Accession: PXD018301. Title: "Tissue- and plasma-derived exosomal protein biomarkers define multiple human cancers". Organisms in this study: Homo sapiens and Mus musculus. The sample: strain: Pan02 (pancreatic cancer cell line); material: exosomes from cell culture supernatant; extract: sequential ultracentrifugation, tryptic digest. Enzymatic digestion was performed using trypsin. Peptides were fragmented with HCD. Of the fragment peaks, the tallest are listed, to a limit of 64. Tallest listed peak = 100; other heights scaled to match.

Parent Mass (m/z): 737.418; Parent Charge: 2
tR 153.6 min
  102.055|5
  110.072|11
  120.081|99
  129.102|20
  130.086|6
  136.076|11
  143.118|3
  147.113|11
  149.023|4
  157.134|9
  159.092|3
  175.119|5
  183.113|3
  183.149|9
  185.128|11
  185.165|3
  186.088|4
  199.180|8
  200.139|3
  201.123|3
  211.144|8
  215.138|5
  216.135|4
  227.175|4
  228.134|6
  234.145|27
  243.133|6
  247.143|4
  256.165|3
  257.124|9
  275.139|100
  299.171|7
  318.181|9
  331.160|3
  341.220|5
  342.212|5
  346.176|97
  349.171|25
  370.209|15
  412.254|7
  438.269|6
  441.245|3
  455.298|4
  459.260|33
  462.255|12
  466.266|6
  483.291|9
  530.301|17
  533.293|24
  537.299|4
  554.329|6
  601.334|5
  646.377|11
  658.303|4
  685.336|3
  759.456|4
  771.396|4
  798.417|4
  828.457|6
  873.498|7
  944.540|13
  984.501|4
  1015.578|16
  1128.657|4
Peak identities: 275.139 -> b2; 120.081 -> Imm-F; 346.176 -> b3; 459.260 -> b4; 234.145 -> y2; 349.171 -> y3; 533.293 -> y5; 129.102 -> y1-H2O; 530.301 -> b5; 1015.578 -> y10; 370.209 -> LAAN internal; 944.540 -> y9; 462.255 -> y4; 147.113 -> y1; 646.377 -> y6; 185.128 -> AL internal; 157.134 -> AL-CO internal; 257.124 -> AAN internal; 318.181 -> a3; 199.180 -> LI-CO internal; 299.171 -> ANL internal; 873.498 -> y8; 412.254 -> ANLI internal; 228.134 -> NL internal; 828.457 -> b8; 130.086 -> y1-NH3; 601.334 -> b6; 341.220 -> NLI internal; 1128.657 -> y11; 247.143 -> a2; 186.088 -> AN internal; 227.175 -> LI internal; 216.135 -> y2-H2O; 759.456 -> y7; 256.165 -> ALA internal; 200.139 -> NL-CO internal; 441.245 -> b4-H2O; 331.160 -> y3-H2O
Peptide candidates:
  (fo)-VFALAANLIAIDSK, 0.90
Modified residues: formylation on the N-terminus; Molecular formula: C68H112N16O20; Theoretical neutral mass: 1472.8239 Da; Explained intensity: 83%; Backbone bonds with an ion: 12 of 13; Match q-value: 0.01; Protein: Complement C3 (C3, Q2UVX4); Position in protein: 1084-1097; Species: Bos taurus; Neutral mass: 1472.821 Da; Residues the ladder does not order: V1-F2